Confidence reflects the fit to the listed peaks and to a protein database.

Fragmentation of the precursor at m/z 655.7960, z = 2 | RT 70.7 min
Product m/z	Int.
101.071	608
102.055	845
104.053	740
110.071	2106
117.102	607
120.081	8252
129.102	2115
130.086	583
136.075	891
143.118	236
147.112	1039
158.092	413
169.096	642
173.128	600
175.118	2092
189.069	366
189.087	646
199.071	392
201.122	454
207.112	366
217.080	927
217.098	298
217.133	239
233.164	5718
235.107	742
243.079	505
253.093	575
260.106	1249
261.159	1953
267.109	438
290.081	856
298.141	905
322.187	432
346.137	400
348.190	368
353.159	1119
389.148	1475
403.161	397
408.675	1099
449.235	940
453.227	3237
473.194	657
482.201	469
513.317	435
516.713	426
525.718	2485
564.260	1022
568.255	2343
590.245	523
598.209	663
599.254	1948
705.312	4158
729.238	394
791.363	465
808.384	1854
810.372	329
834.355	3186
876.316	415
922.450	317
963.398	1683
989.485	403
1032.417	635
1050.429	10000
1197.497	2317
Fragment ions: y1 = 175.118, y2 = 322.187, y3 = 453.227, y4 = 568.255, y5 = 705.312, y5(2+) = 353.159, y6 = 834.355, y7 = 963.398, y7(2+) = 482.201, y8 = 1050.429, y8(2+) = 525.718, y9 = 1197.497, y9(2+) = 599.254, b2 = 261.159, b3 = 348.190, y1-17 = 158.092, y6-18(2+) = 408.675, y7-18(2+) = 473.194, y8-18 = 1032.417, y8-18(2+) = 516.713, y9-18(2+) = 590.245, a2 = 233.164, int. SE-28 = 189.087, int. SE-18 = 199.071, int. FS-28 = 207.112, int. SE = 217.080, int. FS-18 = 217.098, int. FS = 235.107, int. HD = 253.093, int. EH = 267.109, imm E = 102.055, imm M = 104.053, imm H = 110.071, imm F = 120.081
Assignment: IFSEEHDMFR, very strong, 99%
Modified residues: none; Formula: C58H83N15O18S; Theoretical neutral mass: 1309.5761 Da; Mass error: +1.0 ppm; Intensity explained: 75%; Bond coverage: 9 of 9

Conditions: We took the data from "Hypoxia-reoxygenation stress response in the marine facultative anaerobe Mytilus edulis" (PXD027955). The analysed material came from Mytilus edulis. Sample conditions: material: digestive gland mitochondria; extract: phosphoprotein enrichment; treatment: hypoxia-reoxygenation (10 min anoxia, 15 min reoxygenation). Digestion enzyme: trypsin. The data come from Q Exactive.